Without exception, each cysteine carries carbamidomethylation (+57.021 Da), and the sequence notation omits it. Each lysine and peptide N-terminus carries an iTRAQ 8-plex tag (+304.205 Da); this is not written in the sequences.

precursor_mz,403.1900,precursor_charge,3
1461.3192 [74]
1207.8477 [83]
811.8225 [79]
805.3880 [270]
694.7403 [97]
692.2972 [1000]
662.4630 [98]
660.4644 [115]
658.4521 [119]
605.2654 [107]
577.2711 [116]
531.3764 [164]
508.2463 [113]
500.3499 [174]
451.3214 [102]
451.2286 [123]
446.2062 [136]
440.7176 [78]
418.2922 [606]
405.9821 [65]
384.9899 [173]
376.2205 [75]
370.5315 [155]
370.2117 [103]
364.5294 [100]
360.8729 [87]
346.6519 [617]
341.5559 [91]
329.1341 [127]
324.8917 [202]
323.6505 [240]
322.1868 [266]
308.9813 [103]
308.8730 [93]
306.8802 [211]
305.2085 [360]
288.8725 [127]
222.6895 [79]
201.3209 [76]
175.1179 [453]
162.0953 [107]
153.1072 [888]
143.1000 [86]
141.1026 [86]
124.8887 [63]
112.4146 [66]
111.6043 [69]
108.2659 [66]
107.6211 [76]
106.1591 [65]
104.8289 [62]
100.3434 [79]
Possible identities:
* LDS[Phospho]GEFR, 99%
Modifications: phosphorylation on S3 | Theoretical neutral mass: 1206.5589 Da | Matched intensity: 42% | Order taken from the database: D2-S3
Assigned peaks: {"y(1)": 175.1179, "intact tag": 305.2085, "y(2)": 322.1868, "y(6)-98^2": 346.6519, "p-98^3": 370.5315, "b(1)": 418.2922, "y(3)": 451.2286, "y(4)": 508.2463, "y(5)-98": 577.2711, "y(6)-98": 692.2972}

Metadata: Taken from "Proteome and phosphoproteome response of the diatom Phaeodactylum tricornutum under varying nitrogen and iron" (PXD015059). This one is from Phaeodactylum tricornutum. Sample details: material: cells; fraction: fraction 2. The peptides were measured on LTQ Orbitrap Velos.